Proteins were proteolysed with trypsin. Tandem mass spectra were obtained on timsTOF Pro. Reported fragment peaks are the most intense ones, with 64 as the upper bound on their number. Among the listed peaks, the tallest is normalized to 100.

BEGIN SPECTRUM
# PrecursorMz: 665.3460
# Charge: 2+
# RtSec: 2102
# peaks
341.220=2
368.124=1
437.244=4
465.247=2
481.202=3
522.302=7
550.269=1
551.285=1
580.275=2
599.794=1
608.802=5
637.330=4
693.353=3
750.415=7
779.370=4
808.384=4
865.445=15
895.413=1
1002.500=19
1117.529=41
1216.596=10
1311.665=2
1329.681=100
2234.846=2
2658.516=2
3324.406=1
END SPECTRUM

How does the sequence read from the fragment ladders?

In neutral form, the 2+ precursor at m/z 665.3460 has a mass of 1328.677 Da.

y fragments, read from the C-terminus, starting with one water and one proton (19.018):
y? 522.302: +503.284 = a stretch that the mass alone does not identify
y? 637.330: +115.028 = D
y? 750.415: +113.085 = L/I
y? 865.445: +115.030 = D
y? 1002.500: +137.055 = H
y? 1117.529: +115.029 = D
y? 1216.596: +99.067 = V
Last y ion to whole peptide (MH+): 113.09 = L/I

In the b series, reading runs from the N-terminus and begins at a proton (1.007):
b? 465.247: +464.240 = a stretch that the mass alone does not identify
b? 580.275: +115.028 = D
b? 693.353: +113.078 = L/I
b? 808.384: +115.031 = D
b? 895.413: +87.029 = S
Between the last b ion and the whole peptide (MH+ - H2O): 416.26 = a stretch that the mass alone does not identify

The steps fix LVDHDLDS[416.26], where a mass stands for residues that they leave open. L stands for leucine or isoleucine, which have the same mass.

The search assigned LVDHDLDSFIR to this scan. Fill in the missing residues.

The gap of 416.26 is FIR, calculated 416.254.
The whole peptide comes to 1328.672 Da, against 1328.677 measured.

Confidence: almost certain, 99%
Labelled peaks:
b(4): 465.247
internal DHDL: 481.202
y(4): 522.302
b(5): 580.275
y(10)-H2O++: 599.794
y(10)++: 608.802
y(5): 637.330
b(6): 693.353
y(6): 750.415
b(7): 808.384
y(7): 865.445
b(8): 895.413
y(8): 1002.500
y(9): 1117.529
y(10): 1216.596
prec: 1329.681